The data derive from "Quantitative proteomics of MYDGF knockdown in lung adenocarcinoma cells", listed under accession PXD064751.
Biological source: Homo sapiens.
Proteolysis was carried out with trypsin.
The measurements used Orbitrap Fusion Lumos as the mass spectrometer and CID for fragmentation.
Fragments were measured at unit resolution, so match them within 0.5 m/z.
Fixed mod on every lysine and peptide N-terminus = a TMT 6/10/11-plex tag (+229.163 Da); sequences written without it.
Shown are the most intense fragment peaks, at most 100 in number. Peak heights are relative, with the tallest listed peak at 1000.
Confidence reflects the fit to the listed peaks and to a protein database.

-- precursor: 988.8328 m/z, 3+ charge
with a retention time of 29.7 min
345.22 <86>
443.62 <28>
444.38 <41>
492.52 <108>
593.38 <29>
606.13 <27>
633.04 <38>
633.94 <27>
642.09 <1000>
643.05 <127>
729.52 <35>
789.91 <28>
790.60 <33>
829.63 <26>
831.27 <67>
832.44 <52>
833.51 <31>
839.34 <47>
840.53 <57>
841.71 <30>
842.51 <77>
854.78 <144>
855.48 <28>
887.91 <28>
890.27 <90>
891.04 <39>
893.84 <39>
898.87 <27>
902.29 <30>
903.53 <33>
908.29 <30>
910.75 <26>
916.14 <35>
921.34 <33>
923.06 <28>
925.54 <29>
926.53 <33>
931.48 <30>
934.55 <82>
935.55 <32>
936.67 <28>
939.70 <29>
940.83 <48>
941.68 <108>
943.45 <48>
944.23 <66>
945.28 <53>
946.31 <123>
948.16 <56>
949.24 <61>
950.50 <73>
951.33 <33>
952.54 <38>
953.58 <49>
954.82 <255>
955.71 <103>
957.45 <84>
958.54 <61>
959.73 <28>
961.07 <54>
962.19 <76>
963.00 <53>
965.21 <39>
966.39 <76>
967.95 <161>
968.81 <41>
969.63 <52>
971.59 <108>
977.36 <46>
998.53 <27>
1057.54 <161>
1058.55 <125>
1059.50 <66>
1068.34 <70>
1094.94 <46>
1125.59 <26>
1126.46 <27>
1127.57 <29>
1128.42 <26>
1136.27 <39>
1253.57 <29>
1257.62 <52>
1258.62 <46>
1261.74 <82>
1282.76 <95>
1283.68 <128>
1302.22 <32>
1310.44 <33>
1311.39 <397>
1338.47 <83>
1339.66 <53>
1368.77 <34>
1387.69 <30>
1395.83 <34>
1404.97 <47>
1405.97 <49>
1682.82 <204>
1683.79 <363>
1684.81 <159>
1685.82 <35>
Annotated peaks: 345.22 y3 +GLR, 1057.54 y9, 1257.62 y11 +AE, 729.52 y13^2 +AE, 1682.82 y16 +GPA, 444.38 b2 +TL, 492.52 b7^2, 1282.76 b10 +ALD, 642.09 b10^2, 789.91 b14^2, 854.78 b15^2 +E, 890.27 b16^2 +A, 954.82 b17^2 +E, 1136.27 b20^2 +PEH, 1395.83 b25^2, 1058.55 y9 M+1, 1258.62 y11 M+1
Rank 1: TLPNGRDALDGPAAEAEPEHSFDGLR [0.99]
Modifications: only the fixed ones; Formula: C124[13C]4H199N36[15N]O44; Error: +6.4 ppm; Intensity explained: 34%; Bond coverage: 11 of 25; From protein: Plectin (PLEC, Q15149); Protein positions: 2762-2787; Protein's organism: Homo sapiens; Order not fixed by the main ion series: T1-L2, P3-D7, A8-D10, G11-A13, P18-H20, S21-D23, G24-L25